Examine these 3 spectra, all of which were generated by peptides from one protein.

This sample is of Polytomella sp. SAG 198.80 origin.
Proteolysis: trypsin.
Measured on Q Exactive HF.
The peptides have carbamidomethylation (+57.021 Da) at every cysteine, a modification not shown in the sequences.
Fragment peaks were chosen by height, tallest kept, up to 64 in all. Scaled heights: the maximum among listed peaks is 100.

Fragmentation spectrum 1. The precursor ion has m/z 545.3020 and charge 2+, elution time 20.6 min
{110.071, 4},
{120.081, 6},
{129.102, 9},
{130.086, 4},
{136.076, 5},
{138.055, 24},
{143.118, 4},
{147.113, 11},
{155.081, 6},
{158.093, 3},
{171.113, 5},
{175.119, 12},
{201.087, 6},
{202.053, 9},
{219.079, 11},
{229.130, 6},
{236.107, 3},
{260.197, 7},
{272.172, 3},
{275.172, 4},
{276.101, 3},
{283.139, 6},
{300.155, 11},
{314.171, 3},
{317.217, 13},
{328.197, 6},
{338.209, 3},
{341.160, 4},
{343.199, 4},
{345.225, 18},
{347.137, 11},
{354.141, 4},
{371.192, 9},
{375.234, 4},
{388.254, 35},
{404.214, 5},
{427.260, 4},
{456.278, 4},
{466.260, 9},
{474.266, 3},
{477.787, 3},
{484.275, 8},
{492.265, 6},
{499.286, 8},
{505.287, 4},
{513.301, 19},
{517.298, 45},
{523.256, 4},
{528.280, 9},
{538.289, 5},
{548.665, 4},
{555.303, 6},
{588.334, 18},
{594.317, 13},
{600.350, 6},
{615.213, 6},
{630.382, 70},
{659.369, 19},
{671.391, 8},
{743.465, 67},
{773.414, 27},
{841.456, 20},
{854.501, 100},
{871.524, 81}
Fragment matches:
y1 +K 147.113
y2 +L 260.197
y3 +G 317.217
y4 +A 388.254
y5 +E 517.298
y6 +L 630.382
y7 +L 743.465
y8 +Q 871.524
b2 +AM(ox) 219.079
b3 +Q 347.137
y1-H2O 129.102
y1-NH3 130.086
y5-H2O 499.286
y8-NH3 854.501
y8-H2O^2 427.260
b2-CH4SO 155.081
b3-CH4SO 283.139
precursor-CH4SO^2 513.301
int GL-CO 143.118
int GL 171.113
int EA 201.087
int M(ox)Q 276.101
int LEA 314.171
int LEAG 371.192
int QLLE 484.275
ID: AM(ox)QLLEAGLK (confidence 99%)

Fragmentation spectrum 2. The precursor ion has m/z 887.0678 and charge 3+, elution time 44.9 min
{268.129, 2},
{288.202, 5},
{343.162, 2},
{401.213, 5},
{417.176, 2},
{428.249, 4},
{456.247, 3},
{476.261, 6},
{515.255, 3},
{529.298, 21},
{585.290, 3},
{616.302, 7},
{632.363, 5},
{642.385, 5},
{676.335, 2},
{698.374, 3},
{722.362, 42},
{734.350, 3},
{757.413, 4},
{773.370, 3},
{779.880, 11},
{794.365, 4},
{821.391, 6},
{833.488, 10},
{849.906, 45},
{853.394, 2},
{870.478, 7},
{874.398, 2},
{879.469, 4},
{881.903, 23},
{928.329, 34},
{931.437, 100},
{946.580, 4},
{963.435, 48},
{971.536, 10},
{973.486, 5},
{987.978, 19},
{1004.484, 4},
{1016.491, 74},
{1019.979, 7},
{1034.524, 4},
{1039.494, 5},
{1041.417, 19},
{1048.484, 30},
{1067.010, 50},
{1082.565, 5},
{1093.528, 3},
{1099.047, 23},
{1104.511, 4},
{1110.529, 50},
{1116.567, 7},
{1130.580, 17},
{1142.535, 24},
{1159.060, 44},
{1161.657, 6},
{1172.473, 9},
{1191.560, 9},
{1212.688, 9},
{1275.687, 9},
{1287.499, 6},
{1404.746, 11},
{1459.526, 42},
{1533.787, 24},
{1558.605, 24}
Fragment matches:
y4 476.261
y5 +R 632.363
y8 +CLE 1034.524
y11^2 +FYV 722.362
y12^2 +D 779.880
y13^2 +M(ox) 853.394
y14^2 +G 881.903
y15^2 +Y 963.435
y16^2 +I 1019.979
y17^2 +G 1048.484
y19^2 +ST 1142.535
y9-NH3 1116.567
y13-CH4SO^2 821.391
y14-CH4SO^2 849.906
y15-CH4SO^2 931.437
y16-CH4SO^2 987.978
y17-CH4SO^2 1016.491
y17-H2O^2 1039.494
y19-CH4SO^2 1110.529
int PSTG 343.162
int PSTGI 456.247
ID: YDPSTGIYGM(ox)DFYVCLERPGFR (confidence 99%)

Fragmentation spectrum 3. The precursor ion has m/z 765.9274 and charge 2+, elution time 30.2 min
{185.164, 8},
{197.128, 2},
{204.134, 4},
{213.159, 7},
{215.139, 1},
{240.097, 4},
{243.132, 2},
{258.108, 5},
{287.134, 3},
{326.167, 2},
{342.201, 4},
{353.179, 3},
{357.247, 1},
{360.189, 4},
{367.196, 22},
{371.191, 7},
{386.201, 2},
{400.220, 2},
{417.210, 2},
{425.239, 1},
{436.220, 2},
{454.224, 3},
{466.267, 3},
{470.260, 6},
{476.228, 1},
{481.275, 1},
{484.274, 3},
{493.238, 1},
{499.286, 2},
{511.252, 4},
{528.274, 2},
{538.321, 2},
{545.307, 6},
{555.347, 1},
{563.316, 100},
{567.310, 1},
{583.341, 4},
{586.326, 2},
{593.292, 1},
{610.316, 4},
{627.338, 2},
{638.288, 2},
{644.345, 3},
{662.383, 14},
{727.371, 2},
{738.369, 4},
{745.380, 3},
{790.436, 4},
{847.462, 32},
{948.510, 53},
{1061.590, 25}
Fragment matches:
y2 +GK 204.134
y3 +Y 367.196
y4 +V 466.267
y5 +P 563.316
y6 +V 662.383
y7 +Q 790.436
y8 +G 847.462
y9 +T 948.510
y10 +L 1061.590
b2 +VL 213.159
b3 +E 342.201
b4 +Q 470.260
b5 +L 583.341
y11-H2O^2 586.326
a2 185.164
a5 555.347
int VP 197.128
int LT 215.139
int EQ-H2O 240.097
int LE 243.132
int EQ 258.108
int TGQ 287.134
int LEQ-H2O 353.179
int PVY 360.189
int LEQ 371.191
int TGQV 386.201
int QLTG 400.220
int PVYG 417.210
int LEQL 484.274
ID: VLEQLTGQVPVYGK (confidence 99%)

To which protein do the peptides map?
50S ribosomal protein L5, chloroplastic (PPAR00522_LOCUS14896, A0A7S0V900, Polytomella parva).

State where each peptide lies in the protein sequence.
VLEQLTGQVPVYGK (35-48), AMQLLEAGLK (75-84), YDPSTGIYGMDFYVCLERPGFR (115-136).

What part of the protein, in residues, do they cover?
26%, that is 46 of 177 residues.